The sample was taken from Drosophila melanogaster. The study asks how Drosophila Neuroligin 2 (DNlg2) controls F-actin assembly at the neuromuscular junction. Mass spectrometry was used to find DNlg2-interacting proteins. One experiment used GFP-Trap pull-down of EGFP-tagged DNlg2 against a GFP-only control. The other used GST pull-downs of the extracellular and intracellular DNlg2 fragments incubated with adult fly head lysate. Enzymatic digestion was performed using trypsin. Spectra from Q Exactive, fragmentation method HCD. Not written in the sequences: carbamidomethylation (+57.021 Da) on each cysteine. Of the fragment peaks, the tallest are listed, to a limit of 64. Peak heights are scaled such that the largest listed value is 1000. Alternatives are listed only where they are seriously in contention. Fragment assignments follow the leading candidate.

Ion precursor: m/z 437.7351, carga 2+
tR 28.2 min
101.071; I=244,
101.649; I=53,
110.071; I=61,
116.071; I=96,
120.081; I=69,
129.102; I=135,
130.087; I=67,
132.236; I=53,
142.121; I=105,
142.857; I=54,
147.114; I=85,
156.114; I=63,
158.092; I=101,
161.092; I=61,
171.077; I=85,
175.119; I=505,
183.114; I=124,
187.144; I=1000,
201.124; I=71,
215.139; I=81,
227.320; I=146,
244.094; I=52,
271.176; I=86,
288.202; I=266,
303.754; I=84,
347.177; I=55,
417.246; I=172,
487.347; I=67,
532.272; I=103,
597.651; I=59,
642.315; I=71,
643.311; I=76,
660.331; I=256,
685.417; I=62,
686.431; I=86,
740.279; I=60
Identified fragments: y1 +R 175.12, y2 +I 288.20, y3 +E 417.25, y4 +D 532.27, y5 +Q 660.33, b2 +TI 215.14, y1-NH3 158.09, y2-NH3 271.18, y5-H2O 642.32, a2 187.14, internal QD 244.09, imm. Q 101.07
Hits:
- TIQDEIR [near certain, 98%]
Modifications: none | Formula: C36H63N11O14 | Monoisotopic mass: 873.4556 Da | Share of listed intensity explained: 61% | Backbone bonds with an ion: 5 of 6 | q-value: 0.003 | Source protein: Coronin (coro, A0A0B4KEJ7) | Species: Drosophila melanogaster | Precursor neutral mass: 873.456 Da